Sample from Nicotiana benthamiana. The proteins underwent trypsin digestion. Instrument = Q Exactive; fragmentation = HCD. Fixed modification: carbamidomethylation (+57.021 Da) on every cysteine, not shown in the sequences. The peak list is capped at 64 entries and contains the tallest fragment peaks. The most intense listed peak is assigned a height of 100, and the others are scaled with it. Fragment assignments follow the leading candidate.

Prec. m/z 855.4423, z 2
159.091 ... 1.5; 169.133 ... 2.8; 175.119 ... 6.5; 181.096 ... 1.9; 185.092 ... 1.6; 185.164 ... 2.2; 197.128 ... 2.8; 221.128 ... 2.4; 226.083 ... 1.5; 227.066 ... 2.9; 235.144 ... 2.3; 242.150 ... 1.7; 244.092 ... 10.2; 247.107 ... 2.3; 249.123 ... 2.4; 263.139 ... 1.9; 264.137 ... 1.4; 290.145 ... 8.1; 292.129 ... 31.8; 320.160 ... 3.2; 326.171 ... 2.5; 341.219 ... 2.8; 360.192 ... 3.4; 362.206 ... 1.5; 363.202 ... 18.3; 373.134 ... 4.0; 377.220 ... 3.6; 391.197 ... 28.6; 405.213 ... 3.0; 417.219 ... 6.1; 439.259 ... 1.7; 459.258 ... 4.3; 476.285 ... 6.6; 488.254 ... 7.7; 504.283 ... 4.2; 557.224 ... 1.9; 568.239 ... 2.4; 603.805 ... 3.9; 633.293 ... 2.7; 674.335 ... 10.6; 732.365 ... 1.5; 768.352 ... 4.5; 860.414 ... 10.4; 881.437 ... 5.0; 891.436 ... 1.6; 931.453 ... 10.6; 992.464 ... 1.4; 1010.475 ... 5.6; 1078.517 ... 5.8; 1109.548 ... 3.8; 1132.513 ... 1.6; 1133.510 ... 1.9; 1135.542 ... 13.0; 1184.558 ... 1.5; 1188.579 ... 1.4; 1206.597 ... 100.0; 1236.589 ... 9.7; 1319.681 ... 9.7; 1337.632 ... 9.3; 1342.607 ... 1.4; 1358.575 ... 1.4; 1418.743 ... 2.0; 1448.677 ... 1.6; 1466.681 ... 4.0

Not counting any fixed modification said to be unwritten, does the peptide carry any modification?
No, none.

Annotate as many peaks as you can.
175.12: y1; 290.15: y2; 568.24: y4; 768.35: y6; 881.44: y7; 1010.48: y8; 1109.55: y9; 1206.60: y10; 603.81: y10^2; 1319.68: y11; 1418.74: y12; 292.13: b3; 391.20: b4; 504.28: b5; 992.46: y8-H2O; 1188.58: y10-H2O; 264.14: a3; 363.20: a4; 476.29: a5; 169.13: PV-CO internal; 197.13: PV internal; 235.14: YV-CO internal; 263.14: YV internal; 320.16: GYV internal; 326.17: PVE internal

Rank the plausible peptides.
AGYVIPVEITVYDDR
P(correct): 99%

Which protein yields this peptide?
Large ribosomal subunit protein uL11c (LOC104211229, A0A1U7V8G8, Nicotiana sylvestris), residues 115 to 129; number of other genes with the same peptide: 1.